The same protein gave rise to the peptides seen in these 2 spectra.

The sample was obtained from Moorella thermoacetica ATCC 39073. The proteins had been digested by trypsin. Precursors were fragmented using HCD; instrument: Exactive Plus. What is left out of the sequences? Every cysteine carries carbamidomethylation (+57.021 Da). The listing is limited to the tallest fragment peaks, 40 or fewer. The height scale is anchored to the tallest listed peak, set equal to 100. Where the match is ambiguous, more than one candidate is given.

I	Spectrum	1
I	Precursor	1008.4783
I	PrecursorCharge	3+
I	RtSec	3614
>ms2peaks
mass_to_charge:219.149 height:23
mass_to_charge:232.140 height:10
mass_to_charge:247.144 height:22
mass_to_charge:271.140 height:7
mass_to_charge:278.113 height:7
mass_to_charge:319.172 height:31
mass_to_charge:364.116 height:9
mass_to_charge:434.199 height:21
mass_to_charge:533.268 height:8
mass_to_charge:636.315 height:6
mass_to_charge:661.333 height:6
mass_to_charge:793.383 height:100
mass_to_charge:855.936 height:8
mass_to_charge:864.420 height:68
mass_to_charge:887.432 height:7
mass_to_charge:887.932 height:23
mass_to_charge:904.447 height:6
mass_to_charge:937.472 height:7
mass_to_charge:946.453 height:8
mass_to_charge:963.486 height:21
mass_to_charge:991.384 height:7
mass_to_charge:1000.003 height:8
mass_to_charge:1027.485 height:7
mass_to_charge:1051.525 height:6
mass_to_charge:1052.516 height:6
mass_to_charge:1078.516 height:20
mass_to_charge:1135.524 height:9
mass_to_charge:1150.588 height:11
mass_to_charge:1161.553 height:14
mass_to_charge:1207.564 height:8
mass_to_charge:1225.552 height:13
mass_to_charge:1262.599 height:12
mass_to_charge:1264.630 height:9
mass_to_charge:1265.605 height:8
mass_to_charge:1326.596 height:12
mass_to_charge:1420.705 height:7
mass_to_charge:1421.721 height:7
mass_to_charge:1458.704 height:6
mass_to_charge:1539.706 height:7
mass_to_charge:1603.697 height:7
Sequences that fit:
#1 FVIGDKNYNVNGVNYTM(ox)DVAPYVDSGR: 0.99
Peak assignments: [(219.149, "a2"), (232.140, "y2"), (247.144, "b2"), (271.140, "VNG internal"), (278.113, "NY internal"), (319.172, "y3"), (364.116, "TM(ox)D internal"), (434.199, "y4"), (533.268, "y5"), (661.333, "b12^2"), (793.383, "y7"), (864.420, "y8"), (937.472, "b8"), (946.453, "y9-NH3"), (963.486, "y9"), (1051.525, "b9"), (1078.516, "y10"), (1150.588, "b10"), (1161.553, "y11-CH4SO"), (1225.552, "y11"), (1262.599, "y12-CH4SO"), (1264.630, "b11"), (1326.596, "y12"), (1539.706, "y14-CH4SO"), (1603.697, "y14")]

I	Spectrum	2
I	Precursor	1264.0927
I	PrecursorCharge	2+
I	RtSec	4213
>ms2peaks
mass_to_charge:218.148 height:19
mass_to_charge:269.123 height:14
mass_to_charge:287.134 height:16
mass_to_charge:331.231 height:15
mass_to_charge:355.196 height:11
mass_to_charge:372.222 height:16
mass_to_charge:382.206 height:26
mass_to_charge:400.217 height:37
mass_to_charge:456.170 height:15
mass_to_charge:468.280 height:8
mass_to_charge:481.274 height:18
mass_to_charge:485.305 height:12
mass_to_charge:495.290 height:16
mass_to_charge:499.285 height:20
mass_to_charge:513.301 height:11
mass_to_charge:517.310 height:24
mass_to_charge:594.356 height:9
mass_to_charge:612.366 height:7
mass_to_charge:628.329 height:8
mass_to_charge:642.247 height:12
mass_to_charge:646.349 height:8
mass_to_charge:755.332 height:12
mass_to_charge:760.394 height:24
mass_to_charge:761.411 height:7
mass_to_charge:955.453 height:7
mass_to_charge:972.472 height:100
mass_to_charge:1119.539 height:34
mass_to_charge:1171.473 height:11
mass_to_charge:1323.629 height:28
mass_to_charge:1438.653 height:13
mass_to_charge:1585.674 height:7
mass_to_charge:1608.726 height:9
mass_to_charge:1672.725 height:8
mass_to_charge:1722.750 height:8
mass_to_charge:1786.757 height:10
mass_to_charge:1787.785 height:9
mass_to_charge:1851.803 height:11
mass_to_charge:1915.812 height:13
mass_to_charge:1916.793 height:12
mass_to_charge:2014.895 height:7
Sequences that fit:
#1 IGGTALVENSM(ox)DGFFPDNEWIAK: 0.99
Peak assignments: [(218.148, "y2"), (287.134, "GGTA internal"), (331.231, "y3"), (372.222, "a5"), (382.206, "b5-H2O"), (400.217, "b5"), (456.170, "PDNE internal"), (485.305, "a6"), (495.290, "b6-H2O"), (513.301, "b6"), (517.310, "y4"), (594.356, "b7-H2O"), (612.366, "b7"), (642.247, "PDNEW internal"), (646.349, "y5"), (755.332, "PDNEWI internal"), (760.394, "y6"), (955.453, "y8-NH3"), (972.472, "y8"), (1119.539, "y9"), (1323.629, "y11"), (1438.653, "y12"), (1585.674, "y13"), (1608.726, "y14-CH4SO"), (1672.725, "y14"), (1786.757, "y15"), (1851.803, "y16-CH4SO"), (1915.812, "y16")]

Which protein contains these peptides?
Copper amine oxidase-like protein (Moth_2343, Q2RG10).

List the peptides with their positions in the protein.
IGGTALVENSMDGFFPDNEWIAK (588-610), FVIGDKNYNVNGVNYTMDVAPYVDSGR (630-656).

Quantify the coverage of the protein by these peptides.
They cover 7% of the protein, 50 of its 751 residues.